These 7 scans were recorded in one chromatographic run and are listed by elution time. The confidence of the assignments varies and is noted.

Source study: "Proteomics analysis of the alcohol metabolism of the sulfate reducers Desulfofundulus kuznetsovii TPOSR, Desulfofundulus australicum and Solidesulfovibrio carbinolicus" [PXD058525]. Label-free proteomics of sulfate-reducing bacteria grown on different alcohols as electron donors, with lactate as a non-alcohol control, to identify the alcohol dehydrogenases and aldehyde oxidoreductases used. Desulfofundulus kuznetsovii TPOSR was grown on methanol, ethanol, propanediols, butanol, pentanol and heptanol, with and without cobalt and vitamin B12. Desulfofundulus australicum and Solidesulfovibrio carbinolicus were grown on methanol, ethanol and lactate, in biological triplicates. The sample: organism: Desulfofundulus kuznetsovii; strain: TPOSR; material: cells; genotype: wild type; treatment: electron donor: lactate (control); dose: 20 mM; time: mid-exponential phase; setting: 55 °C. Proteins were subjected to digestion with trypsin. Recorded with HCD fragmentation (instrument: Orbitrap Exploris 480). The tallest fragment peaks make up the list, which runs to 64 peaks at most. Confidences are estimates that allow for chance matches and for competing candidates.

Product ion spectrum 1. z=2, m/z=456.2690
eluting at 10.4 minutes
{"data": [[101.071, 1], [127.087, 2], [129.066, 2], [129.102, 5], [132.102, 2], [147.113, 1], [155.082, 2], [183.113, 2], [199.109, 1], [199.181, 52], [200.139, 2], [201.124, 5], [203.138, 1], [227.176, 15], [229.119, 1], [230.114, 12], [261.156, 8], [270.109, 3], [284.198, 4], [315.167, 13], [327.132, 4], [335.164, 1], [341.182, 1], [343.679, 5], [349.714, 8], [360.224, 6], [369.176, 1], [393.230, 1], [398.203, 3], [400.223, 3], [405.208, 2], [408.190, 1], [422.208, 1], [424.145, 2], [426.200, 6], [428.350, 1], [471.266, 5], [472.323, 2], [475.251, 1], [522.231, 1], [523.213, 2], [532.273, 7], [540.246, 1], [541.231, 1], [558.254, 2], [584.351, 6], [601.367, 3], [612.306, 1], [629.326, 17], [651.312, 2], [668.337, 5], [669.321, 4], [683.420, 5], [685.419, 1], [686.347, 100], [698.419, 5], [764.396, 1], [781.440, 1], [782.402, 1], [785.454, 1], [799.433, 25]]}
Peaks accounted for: 471.27 (y4); 584.35 (y5); 683.42 (y6); 229.12 (b2); 201.12 (a2); 101.07 (imm(Q))
Hits:
#1 EVVLAQPR (leaning, 65%)
#2 another sequence or form (doubtful, 35%)

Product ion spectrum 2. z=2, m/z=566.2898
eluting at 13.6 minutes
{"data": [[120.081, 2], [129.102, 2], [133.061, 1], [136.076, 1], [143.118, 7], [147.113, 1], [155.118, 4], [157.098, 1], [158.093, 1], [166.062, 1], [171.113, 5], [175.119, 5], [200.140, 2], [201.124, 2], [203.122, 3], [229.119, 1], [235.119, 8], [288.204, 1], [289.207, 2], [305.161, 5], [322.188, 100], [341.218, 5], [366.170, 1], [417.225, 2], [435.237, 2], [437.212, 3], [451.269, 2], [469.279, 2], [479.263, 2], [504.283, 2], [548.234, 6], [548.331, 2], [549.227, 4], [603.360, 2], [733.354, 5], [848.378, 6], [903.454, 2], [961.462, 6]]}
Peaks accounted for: 147.11 (y1); 341.22 (y3); 504.28 (y4); 733.35 (y7); 848.38 (y8); 961.46 (y9); 171.11 (b2); 129.10 (y1-H2O); 143.12 (a2); 136.08 (imm(Y))
Hits:
#1 AVLDGGDYPPK (fairly confident, 95%)
Mass error: +3.8 ppm; Cleavages seen: 6 of 10; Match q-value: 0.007

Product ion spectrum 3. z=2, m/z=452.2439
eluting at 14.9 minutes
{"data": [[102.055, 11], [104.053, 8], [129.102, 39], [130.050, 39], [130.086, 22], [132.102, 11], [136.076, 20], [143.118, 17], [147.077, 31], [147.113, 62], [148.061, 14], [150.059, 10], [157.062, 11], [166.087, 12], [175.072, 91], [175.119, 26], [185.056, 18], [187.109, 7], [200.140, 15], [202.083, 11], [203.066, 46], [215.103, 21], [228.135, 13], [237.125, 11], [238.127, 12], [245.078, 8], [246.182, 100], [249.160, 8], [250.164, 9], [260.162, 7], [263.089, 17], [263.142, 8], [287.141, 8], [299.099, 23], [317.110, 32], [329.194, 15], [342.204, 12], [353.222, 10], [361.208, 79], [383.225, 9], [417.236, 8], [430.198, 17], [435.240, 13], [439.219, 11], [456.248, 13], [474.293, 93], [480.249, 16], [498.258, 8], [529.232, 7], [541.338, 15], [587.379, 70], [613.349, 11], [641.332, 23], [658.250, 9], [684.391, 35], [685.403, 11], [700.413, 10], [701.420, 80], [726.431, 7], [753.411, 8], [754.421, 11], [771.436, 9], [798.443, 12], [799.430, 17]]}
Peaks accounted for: 147.11 (y1); 246.18 (y2); 361.21 (y3); 474.29 (y4); 587.38 (y5); 701.42 (y6); 203.07 (b2); 317.11 (b3); 430.20 (b4); 129.10 (y1-H2O); 130.09 (y1-NH3); 684.39 (y6-NH3); 185.06 (b2-H2O); 299.10 (b3-H2O); 175.07 (a2); 187.11 (DV-CO internal); 200.14 (NL-CO internal); 202.08 (SN internal); 215.10 (DV internal); 228.14 (NL internal); 342.20 (LID internal); 456.25 (NLID internal)
Hits:
#1 DSNLIDVK (fairly confident, 95%)
Mass error: +2.6 ppm; Cleavages seen: 6 of 7; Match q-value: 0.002

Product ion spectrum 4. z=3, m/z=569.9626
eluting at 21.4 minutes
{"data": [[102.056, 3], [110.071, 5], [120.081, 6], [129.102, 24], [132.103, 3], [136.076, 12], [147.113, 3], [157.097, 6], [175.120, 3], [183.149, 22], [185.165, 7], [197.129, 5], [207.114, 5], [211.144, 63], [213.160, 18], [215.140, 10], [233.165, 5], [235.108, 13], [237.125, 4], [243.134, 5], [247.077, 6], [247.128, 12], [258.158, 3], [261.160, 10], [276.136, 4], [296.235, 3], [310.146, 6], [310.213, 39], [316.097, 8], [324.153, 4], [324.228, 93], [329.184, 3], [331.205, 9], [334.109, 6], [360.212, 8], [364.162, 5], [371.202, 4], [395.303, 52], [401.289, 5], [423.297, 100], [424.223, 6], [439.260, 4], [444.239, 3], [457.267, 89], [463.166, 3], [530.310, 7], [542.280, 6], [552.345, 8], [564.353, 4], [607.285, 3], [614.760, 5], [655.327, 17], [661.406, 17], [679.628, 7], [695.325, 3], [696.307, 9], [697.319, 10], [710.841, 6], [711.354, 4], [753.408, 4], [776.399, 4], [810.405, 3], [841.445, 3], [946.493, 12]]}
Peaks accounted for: 175.12 (y1); 401.29 (y3); 564.35 (y4); 661.41 (y5); 331.21 (y5²⁺); 710.84 (b12²⁺); 136.08 (imm(Y))
Hits:
#1 KNYPLDDSNPYIIR (tentative, 50%)
#2 another sequence or form (tentative, 50%)

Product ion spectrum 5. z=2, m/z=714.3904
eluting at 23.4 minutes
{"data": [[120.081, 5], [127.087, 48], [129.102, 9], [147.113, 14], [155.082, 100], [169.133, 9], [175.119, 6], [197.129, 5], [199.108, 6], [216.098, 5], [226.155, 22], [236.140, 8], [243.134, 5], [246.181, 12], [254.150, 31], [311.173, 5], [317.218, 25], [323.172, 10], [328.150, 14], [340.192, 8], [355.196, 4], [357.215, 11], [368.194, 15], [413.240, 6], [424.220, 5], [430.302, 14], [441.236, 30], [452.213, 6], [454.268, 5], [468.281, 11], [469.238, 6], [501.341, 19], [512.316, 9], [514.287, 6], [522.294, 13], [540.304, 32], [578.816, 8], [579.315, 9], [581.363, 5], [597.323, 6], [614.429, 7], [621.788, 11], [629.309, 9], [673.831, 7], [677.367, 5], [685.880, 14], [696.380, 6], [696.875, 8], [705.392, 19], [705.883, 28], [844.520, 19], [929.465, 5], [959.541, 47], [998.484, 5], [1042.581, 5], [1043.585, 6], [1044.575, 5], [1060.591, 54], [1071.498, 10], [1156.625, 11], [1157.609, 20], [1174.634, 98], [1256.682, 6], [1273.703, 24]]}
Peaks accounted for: 147.11 (y1); 246.18 (y2); 317.22 (y3); 430.30 (y4); 501.34 (y5); 614.43 (y6); 844.52 (y8); 959.54 (y9); 1060.59 (y10); 1174.63 (y11); 1273.70 (y12); 685.88 (y13²⁺); 155.08 (b2); 254.15 (b3); 368.19 (b4); 469.24 (b5); 998.48 (b10); 129.10 (y1-H2O); 1042.58 (y10-H2O); 1156.63 (y11-H2O); 1157.61 (y11-NH3); 578.82 (y11-H2O²⁺); 1256.68 (y12-NH3); 677.37 (y13-NH3²⁺); 236.14 (b3-H2O); 452.21 (b5-NH3); 127.09 (a2); 226.16 (a3); 705.39 (p-H2O²⁺); 705.88 (p-NH3²⁺); 169.13 (PV-CO internal); 197.13 (PV internal); 216.10 (NT internal); 311.17 (PVN internal); 579.32 (y11-H2O²⁺ 13C); 1043.59 (y10-H2O 13C)
Hits:
#1 GPVNTDETIALAVK (confident, 99%)
Mass error: -0.4 ppm; Cleavages seen: 12 of 13; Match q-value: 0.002

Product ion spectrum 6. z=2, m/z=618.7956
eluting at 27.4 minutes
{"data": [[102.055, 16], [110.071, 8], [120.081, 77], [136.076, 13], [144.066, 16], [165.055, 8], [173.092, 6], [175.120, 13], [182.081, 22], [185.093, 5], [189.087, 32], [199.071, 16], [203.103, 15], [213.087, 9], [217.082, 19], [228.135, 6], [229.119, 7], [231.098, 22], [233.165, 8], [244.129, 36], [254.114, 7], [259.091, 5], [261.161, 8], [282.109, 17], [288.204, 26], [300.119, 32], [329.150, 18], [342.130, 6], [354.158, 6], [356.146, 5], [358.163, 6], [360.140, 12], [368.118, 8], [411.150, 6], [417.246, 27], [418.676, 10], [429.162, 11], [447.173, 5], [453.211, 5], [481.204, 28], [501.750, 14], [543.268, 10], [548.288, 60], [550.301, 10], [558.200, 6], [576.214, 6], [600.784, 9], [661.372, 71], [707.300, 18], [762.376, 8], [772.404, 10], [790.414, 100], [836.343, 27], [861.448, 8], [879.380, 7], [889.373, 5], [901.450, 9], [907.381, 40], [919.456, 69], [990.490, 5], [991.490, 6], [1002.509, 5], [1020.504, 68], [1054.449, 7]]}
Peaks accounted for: 175.12 (y1); 288.20 (y2); 417.25 (y3); 548.29 (y4); 661.37 (y5); 790.41 (y6); 919.46 (y7); 1020.50 (y8); 217.08 (b2); 447.17 (b4); 576.21 (b5); 772.40 (y6-H2O); 901.45 (y7-H2O); 501.75 (y8-H2O²⁺); 199.07 (b2-H2O); 300.12 (b3-H2O); 429.16 (b4-H2O); 558.20 (b5-H2O); 189.09 (a2); 185.09 (TT-H2O internal); 203.10 (TT internal); 213.09 (TE-H2O internal); 231.10 (TE internal); 259.09 (EE internal); 342.13 (TEE-H2O internal); 360.14 (TEE internal); 102.06 (imm(E))
Hits:
#1 DTTEELMELR (confident, 99%)
Mass error: +5.1 ppm; Cleavages seen: 8 of 9; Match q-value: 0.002

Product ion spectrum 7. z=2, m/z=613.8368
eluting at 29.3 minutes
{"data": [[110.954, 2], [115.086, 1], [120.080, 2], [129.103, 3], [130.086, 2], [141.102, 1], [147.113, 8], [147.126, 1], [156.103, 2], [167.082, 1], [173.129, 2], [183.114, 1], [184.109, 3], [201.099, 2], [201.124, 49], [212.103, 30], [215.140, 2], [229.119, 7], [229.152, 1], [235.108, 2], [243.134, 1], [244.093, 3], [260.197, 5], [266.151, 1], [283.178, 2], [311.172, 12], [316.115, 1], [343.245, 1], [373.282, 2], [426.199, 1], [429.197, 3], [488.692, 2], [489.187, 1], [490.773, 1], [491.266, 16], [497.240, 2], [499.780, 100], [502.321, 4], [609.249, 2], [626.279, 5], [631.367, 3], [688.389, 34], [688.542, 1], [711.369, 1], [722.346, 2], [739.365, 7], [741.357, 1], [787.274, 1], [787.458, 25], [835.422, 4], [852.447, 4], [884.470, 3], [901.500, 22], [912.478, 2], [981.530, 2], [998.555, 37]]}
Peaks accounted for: 147.11 (y1); 260.20 (y2); 373.28 (y3); 502.32 (y4); 631.37 (y5); 688.39 (y6); 787.46 (y7); 901.50 (y8); 998.56 (y9); 499.78 (y9²⁺); 229.12 (b2); 129.10 (y1-H2O); 130.09 (y1-NH3); 884.47 (y8-NH3); 981.53 (y9-NH3); 490.77 (y9-H2O²⁺); 491.27 (y9-NH3²⁺); 201.12 (a2); 184.11 (PN-CO internal); 212.10 (PN internal); 215.14 (EI-CO internal); 243.13 (EI internal); 311.17 (PNV internal); 316.12 (GEE internal); 429.20 (GEEI internal); 497.24 (PNVGE internal); 626.28 (PNVGEE internal)
Hits:
#1 DIPNVGEEILK (confident, 99%)
Mass error: +3.0 ppm; Cleavages seen: 9 of 10; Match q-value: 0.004